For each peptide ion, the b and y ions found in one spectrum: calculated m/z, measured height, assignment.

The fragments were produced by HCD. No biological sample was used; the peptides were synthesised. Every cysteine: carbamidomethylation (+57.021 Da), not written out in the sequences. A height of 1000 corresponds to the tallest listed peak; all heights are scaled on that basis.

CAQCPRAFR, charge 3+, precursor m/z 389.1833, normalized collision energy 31
```
175.12 | 480 = y(1)
232.08 | 37 = b(2)
322.19 | 31 = y(2)
323.69 | 338 = y(5)++
393.22 | 111 = y(3)
403.71 | 393 = y(6)++
467.74 | 720 = y(7)++
503.26 | 1000 = y(8)++
```

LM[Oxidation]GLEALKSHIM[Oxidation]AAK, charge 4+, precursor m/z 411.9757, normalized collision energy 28
```
147.11 | 285 = y(1)
218.15 | 122 = y(2)
261.13 | 178 = b(2)
275.16 | 113 = y(5)++
289.19 | 162 = y(3)
318.15 | 304 = b(3)
338.86 | 59 = y(9)+++
343.69 | 116 = y(6)++
362.54 | 193 = y(10)+++
366.20 | 10 = b(10)+++
387.20 | 299 = y(7)++
405.56 | 66 = y(11)+++
431.23 | 86 = b(4)
436.22 | 312 = y(4)
443.25 | 149 = y(12)+++
451.25 | 526 = y(8)++
452.91 | 90 = b(12)+++
462.26 | 442 = y(13)+++
476.58 | 37 = b(13)+++
507.79 | 360 = y(9)++
511.27 | 252 = y(14)+++
543.31 | 588 = y(10)++
548.79 | 157 = b(10)++
549.31 | 308 = y(5)
560.27 | 56 = b(5)
607.83 | 1000 = y(11)++
631.31 | 57 = b(6)
664.37 | 158 = y(12)++
686.37 | 141 = y(6)
692.88 | 228 = y(13)++
773.40 | 365 = y(7)
901.49 | 104 = y(8)
1014.58 | 11 = y(9)
```

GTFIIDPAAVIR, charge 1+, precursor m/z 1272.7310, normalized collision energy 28
```
175.12 | 30 = y(1)
288.20 | 5 = y(2)
306.14 | 4 = b(3)
387.27 | 6 = y(3)
419.23 | 9 = b(4)
458.31 | 4 = y(4)
532.31 | 4 = b(5)
626.40 | 1000 = y(6)
647.34 | 5 = b(6)
741.43 | 7 = y(7)
815.43 | 4 = b(8)
886.47 | 8 = b(9)
985.54 | 11 = b(10)
1098.62 | 5 = b(11)
1114.66 | 2 = y(10)
```

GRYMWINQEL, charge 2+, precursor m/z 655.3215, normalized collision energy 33
```
132.10 | 366 = y(1)
508.23 | 446 = b(4)
525.25 | 185 = b(8)++
694.31 | 1000 = b(5)
807.40 | 919 = b(6)
921.44 | 764 = b(7)
1049.50 | 520 = b(8)
```

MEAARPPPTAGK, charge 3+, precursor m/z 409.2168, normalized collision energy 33
```
147.11 | 455 = y(1)
204.13 | 876 = y(2)
237.14 | 7 = y(5)++
261.09 | 278 = b(2)
275.17 | 413 = y(3)
280.14 | 19 = b(5)++
285.67 | 24 = y(6)++
328.66 | 52 = b(6)++
332.13 | 31 = b(3)
334.19 | 64 = y(7)++
376.22 | 86 = y(4)
377.19 | 17 = b(7)++
412.24 | 50 = y(8)++
425.72 | 6 = b(8)++
447.76 | 148 = y(9)++
473.27 | 181 = y(5)
483.28 | 1000 = y(10)++
547.80 | 768 = y(11)++
559.27 | 49 = b(5)
570.32 | 215 = y(6)
656.32 | 7 = b(6)
667.38 | 450 = y(7)
823.48 | 22 = y(8)
894.52 | 48 = y(9)
```

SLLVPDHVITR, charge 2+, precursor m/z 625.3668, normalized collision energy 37
```
175.12 | 85 = y(1)
201.12 | 953 = b(2)
276.17 | 43 = y(2)
313.19 | 129 = y(5)++
314.21 | 451 = b(3)
370.71 | 39 = y(6)++
389.25 | 90 = y(3)
413.28 | 9 = b(4)
419.23 | 220 = y(7)++
468.77 | 25 = y(8)++
488.32 | 101 = y(4)
625.38 | 704 = y(5)
740.40 | 76 = y(6)
762.41 | 4 = b(7)
837.46 | 1000 = y(7)
936.53 | 120 = y(8)
1049.61 | 83 = y(9)
```

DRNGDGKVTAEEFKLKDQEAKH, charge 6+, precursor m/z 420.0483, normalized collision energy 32
```
156.08 | 1000 = y(1)
178.11 | 31 = y(3)++
193.59 | 11 = b(3)++
272.14 | 136 = b(2)
284.17 | 49 = y(2)
306.66 | 12 = y(5)++
355.21 | 52 = y(3)
364.17 | 37 = y(6)++
386.18 | 102 = b(3)
415.23 | 69 = y(10)+++
421.71 | 29 = b(8)++
428.22 | 52 = y(7)++
443.20 | 61 = b(4)
458.25 | 36 = y(11)+++
472.23 | 17 = b(9)++
484.25 | 53 = y(4)
484.76 | 97 = y(8)++
501.26 | 49 = y(12)+++
524.94 | 30 = y(13)+++
548.81 | 78 = y(9)++
558.23 | 30 = b(5)
558.62 | 31 = y(14)+++
572.27 | 16 = b(11)++
612.31 | 49 = y(5)
615.25 | 81 = b(6)
622.34 | 76 = y(10)++
686.86 | 42 = y(11)++
727.34 | 67 = y(6)
751.39 | 52 = y(12)++
786.90 | 46 = y(13)++
787.40 | 19 = b(21)+++
837.43 | 44 = y(14)++
855.43 | 38 = y(7)
968.52 | 27 = y(8)
```

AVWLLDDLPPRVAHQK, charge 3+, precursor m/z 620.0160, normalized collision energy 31
```
147.11 | 59 = y(1)
171.11 | 166 = b(2)
275.17 | 57 = y(2)
357.19 | 216 = b(3)
412.23 | 38 = y(3)
466.77 | 367 = y(8)++
470.28 | 73 = b(4)
523.32 | 281 = y(9)++
580.83 | 128 = y(10)++
583.36 | 15 = b(5)
638.34 | 427 = y(11)++
638.86 | 204 = b(11)++
694.89 | 1000 = y(12)++
751.43 | 520 = y(13)++
835.49 | 60 = y(7)
844.47 | 515 = y(14)++
932.54 | 243 = y(8)
1045.63 | 43 = y(9)
1275.68 | 16 = y(11)
1388.76 | 15 = y(12)
```

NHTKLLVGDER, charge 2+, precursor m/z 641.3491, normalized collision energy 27
```
175.12 | 155 = y(1)
252.11 | 794 = b(2)
304.16 | 1000 = y(2)
353.16 | 222 = b(3)
476.21 | 144 = y(4)
481.25 | 85 = b(4)
515.80 | 35 = y(9)++
575.28 | 143 = y(5)
584.33 | 266 = y(10)++
594.34 | 73 = b(5)
688.36 | 235 = y(6)
707.42 | 99 = b(6)
801.45 | 314 = y(7)
806.49 | 122 = b(7)
929.54 | 367 = y(8)
978.54 | 457 = b(9)
1030.59 | 610 = y(9)
```

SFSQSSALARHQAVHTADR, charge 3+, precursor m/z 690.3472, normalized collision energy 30
```
175.12 | 132 = y(1)
235.11 | 186 = b(2)
322.14 | 44 = b(3)
599.29 | 33 = y(5)
631.33 | 118 = y(11)++
687.87 | 151 = y(12)++
723.39 | 156 = y(13)++
766.91 | 449 = y(14)++
769.40 | 31 = y(7)
810.42 | 865 = y(15)++
874.45 | 277 = y(16)++
917.97 | 1000 = y(17)++
```